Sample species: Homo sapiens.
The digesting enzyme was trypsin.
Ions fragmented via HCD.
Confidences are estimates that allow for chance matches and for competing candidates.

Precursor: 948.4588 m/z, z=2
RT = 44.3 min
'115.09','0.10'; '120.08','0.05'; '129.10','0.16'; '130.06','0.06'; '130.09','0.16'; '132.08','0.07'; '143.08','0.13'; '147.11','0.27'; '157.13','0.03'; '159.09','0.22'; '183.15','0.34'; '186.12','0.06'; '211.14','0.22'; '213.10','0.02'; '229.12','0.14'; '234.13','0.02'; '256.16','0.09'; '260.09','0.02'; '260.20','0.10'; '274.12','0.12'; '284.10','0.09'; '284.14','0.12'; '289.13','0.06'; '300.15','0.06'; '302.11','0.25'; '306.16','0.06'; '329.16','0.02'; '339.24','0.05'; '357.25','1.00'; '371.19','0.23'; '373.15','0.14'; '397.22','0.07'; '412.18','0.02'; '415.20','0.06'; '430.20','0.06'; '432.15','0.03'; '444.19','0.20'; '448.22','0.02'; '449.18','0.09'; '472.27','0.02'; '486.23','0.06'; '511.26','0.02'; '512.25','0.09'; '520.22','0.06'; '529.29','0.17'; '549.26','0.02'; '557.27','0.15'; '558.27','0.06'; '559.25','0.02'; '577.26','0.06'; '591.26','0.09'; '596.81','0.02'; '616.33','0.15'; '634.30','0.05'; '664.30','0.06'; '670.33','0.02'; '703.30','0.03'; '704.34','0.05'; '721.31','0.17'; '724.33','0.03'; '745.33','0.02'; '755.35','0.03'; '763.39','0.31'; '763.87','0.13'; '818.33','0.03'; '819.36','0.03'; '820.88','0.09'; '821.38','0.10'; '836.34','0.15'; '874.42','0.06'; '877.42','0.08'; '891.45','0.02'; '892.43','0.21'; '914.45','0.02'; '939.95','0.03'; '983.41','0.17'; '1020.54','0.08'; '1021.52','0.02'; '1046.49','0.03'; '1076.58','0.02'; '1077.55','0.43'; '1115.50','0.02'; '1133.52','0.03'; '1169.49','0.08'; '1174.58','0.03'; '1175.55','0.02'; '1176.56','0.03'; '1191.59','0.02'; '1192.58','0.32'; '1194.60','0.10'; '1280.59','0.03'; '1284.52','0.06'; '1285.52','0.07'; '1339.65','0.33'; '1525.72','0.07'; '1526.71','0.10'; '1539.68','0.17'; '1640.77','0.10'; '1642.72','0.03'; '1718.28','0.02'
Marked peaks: 357.25: y3; 1077.55: y10; 183.15: internal-PI-CO; 1339.65: y12; 1192.58: y11; 763.39: y7; 147.11: y1; 302.11: internal-DW; 371.19: b4; 211.14: internal-PI; 159.09: imm W; 892.43: y8; 1539.68: b14; 130.09: y1-NH3; 129.10: y1-H2O; 557.27: b5; 616.33: y6; 229.12: internal-ID; 143.08: b2; 274.12: internal-DW-CO; 821.38: y14^2+ isotope; 1526.71: y13 isotope; 115.09: a2; 260.20: y2; 1640.77: y14; 449.18: internal-DWF; 256.16: b3; 820.88: y14^2+; 1020.54: y9; 877.42: y15^2+; 1525.72: y13; 874.42: y8-H2O; 415.20: internal-IDW; 186.12: internal-GK; 558.27: b10-H2O^2+; 300.15: internal-AID; 486.23: internal-AIDW; 120.08: imm F; 339.24: y3-H2O; 704.34: b6; 939.95: precursor-NH3^2+; 1133.52: b10; 1174.58: y11-H2O; 819.36: b7; 1176.56: y11-NH3 isotope; 1280.59: b11; 670.33: y12^2+; 1115.50: b10-H2O; 1175.55: y11-NH3; 260.09: internal-SGN(+0.98); 472.27: y4
Top hit: AAIDWFDGKEFSGN(+0.98)PIK
Est. probability: 0.99
Could also be: none
PTMs: deamidation on N14
Elemental formula: C88H126N20O27
Organism: Homo sapiens
Residues the ladder does not order: S12-G13